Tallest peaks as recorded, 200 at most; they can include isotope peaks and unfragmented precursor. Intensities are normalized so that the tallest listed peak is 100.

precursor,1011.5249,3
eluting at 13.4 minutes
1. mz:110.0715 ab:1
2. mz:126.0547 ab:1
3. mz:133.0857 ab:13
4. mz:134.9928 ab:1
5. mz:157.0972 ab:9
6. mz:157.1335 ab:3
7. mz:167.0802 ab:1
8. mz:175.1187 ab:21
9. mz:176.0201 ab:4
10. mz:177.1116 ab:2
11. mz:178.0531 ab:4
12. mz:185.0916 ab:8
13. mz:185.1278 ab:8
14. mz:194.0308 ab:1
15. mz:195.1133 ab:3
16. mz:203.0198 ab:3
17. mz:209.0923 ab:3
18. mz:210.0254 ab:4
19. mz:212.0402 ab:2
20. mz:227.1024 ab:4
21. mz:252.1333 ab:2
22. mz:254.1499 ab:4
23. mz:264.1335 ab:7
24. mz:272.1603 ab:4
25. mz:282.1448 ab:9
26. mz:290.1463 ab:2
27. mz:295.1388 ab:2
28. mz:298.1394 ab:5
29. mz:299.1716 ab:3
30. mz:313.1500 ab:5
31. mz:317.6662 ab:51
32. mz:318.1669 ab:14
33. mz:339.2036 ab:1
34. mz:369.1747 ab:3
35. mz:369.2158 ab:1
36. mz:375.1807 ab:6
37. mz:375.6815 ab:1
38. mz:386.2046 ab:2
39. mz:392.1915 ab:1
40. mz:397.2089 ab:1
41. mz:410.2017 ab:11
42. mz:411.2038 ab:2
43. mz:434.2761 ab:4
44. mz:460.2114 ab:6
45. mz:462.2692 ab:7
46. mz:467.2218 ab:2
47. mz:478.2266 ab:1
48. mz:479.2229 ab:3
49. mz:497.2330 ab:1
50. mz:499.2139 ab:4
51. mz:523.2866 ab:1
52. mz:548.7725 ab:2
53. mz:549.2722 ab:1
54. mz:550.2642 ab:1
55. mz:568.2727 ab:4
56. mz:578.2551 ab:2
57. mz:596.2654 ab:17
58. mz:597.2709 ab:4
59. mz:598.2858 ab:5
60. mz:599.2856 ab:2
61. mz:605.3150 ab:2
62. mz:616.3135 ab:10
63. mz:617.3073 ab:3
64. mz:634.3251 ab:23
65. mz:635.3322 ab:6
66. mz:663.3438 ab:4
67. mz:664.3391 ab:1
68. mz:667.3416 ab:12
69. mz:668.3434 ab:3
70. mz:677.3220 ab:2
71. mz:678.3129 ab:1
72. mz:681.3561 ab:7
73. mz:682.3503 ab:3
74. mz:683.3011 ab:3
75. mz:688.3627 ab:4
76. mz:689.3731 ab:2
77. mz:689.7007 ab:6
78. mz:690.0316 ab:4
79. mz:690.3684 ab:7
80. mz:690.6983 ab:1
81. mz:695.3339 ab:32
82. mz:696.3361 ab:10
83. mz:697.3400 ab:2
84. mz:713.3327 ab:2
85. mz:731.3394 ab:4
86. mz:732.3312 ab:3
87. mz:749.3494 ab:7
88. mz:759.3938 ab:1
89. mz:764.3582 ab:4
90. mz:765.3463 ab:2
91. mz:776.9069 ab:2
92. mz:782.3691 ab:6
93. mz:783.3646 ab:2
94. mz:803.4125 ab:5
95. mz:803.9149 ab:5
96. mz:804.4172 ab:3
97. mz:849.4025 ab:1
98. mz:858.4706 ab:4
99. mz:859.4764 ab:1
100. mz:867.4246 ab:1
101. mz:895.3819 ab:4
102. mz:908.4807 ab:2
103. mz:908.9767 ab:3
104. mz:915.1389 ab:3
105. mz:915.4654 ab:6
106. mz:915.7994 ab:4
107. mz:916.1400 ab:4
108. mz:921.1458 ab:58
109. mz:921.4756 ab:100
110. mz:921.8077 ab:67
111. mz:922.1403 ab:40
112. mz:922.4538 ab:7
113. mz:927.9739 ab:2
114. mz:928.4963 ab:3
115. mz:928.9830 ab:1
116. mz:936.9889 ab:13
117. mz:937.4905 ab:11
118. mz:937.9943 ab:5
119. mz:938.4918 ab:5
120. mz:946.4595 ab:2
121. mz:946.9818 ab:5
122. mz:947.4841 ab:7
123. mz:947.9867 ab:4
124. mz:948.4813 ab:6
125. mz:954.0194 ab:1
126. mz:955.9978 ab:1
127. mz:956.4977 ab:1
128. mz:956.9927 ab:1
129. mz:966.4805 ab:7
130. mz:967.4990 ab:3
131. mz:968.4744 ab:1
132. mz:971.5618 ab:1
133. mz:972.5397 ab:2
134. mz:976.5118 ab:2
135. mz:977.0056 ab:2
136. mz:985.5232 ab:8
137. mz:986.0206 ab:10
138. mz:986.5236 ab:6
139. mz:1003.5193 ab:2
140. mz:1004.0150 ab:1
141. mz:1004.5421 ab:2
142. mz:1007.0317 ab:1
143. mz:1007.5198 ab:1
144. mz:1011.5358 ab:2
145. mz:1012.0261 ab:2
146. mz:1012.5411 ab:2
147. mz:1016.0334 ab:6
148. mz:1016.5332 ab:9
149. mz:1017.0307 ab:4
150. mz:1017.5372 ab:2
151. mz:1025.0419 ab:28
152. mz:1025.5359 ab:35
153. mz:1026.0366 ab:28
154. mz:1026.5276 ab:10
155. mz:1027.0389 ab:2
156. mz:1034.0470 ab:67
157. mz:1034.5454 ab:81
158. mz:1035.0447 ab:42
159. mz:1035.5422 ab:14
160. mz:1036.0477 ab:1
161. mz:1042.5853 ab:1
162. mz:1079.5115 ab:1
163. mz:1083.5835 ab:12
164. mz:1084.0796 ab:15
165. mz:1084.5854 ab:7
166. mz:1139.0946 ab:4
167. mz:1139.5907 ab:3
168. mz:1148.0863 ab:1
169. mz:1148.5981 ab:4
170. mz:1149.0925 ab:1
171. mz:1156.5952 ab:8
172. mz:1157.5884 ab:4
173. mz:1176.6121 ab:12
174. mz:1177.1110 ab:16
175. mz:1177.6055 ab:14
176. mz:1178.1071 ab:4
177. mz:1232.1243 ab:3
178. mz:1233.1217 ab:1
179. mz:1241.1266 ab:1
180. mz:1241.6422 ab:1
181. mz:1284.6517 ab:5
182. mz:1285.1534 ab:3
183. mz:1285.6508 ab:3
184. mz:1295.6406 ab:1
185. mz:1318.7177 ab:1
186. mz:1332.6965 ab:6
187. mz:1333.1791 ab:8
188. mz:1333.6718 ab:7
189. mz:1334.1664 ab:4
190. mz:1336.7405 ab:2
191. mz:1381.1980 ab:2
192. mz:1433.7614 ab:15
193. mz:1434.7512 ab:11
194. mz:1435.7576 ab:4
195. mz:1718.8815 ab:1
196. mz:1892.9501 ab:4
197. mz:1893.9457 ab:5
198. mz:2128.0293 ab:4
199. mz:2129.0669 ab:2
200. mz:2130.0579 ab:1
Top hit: LASPPSQGEVPPGPLPEAVLALYN(deam)STRDR
Estimated confidence: high
Molecular formula: C134H214N36O44; Precursor error: -2.8 ppm; Share of listed intensity explained: 74%; Bond coverage: 19 of 28; Stretches of unproven order: L1-A2, P5-Q7, P16-E17, A18-V19, A21-Y23, S25-R27
Fragment ions: 157.0972 int(SP-CO); 157.1335 a2; 167.0802 int(SP-H2O); 175.1187 y1; 185.0916 int(SP); 185.1278 b2; 195.1133 int(PP); 209.0923 int(PE-H2O); 227.1024 int(PE); 252.1333 int(PPG); 254.1499 b3-H2O; 264.1335 int(SPP-H2O); 272.1603 b3; 282.1448 int(SPP); 290.1463 y2; 295.1388 int(PSQ-H2O); 298.1394 int(PEA); 313.1500 int(PSQ); 317.6662 y5²⁺; 318.1669 y5²⁺ isotope; 369.1747 int(SPPS); 369.2158 b4; 375.1807 y6²⁺; 375.6815 y6²⁺ isotope; 397.2089 int(PEAV); 410.2017 int(PPSQ); 411.2038 int(PPSQ) isotope; 460.2114 int(N(deam)STR); 462.2692 int(PPGPL); 467.2218 int(PPSQG); 499.2139 int(PSQGE); 548.7725 y9²⁺; 549.2722 y9²⁺ isotope; 596.2654 int(PPSQGE); 597.2709 int(PPSQGE) isotope; 598.2858 int(PSQGEV); 599.2856 int(PSQGEV) isotope; 605.3150 y10²⁺; 616.3135 y5-H2O; 617.3073 y5-NH3; 634.3251 y5; 635.3322 y5 isotope; 663.3438 b7-H2O; 664.3391 b7-NH3; 681.3561 b7; 690.3684 y12²⁺; 731.3394 y6-H2O; 732.3312 y6-NH3; 749.3494 y6; 803.4125 y14²⁺; 803.9149 y14²⁺ isotope; 804.4172 y14²⁺ 2nd isotope; 849.4025 b9-H2O; 867.4246 b9; 895.3819 y7-NH3; 908.4807 y16²⁺; 908.9767 y16²⁺ isotope; 921.1458 y26³⁺; 921.4756 y26³⁺ isotope; 921.8077 y26³⁺ 2nd isotope; 922.1403 y26³⁺ 3rd isotope; 927.9739 y17-H2O²⁺; 936.9889 y17²⁺; 937.4905 y17²⁺ isotope; 937.9943 y17²⁺ 2nd isotope; 938.4918 a10; 966.4805 b10; 976.5118 y18-H2O²⁺; 977.0056 y18-H2O²⁺ isotope; 985.5232 y18²⁺; 986.0206 y18²⁺ isotope; 986.5236 y18²⁺ 2nd isotope; 1025.0419 y19-H2O²⁺; 1025.5359 y19-H2O²⁺ isotope; 1026.0366 y19-H2O²⁺ 2nd isotope; 1034.0470 y19²⁺; 1034.5454 y19²⁺ isotope; 1035.0447 y19²⁺ 2nd isotope; 1035.5422 y19²⁺ 3rd isotope; 1079.5115 y9-NH3; 1083.5835 y20²⁺; 1084.0796 y20²⁺ isotope; 1084.5854 y20²⁺ 2nd isotope; 1139.0946 y21-H2O²⁺; 1139.5907 y21-H2O²⁺ isotope; 1148.0863 y21²⁺; 1176.6121 y22²⁺; 1177.1110 y22²⁺ isotope; 1177.6055 y22²⁺ 2nd isotope; 1178.1071 y22²⁺ 3rd isotope; 1232.1243 y23-NH3²⁺; 1332.6965 y25²⁺; 1381.1980 y26²⁺; 1718.8815 y15

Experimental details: Source organism: Homo sapiens. The proteins underwent trypsin digestion. The data were collected using HCD fragmentation.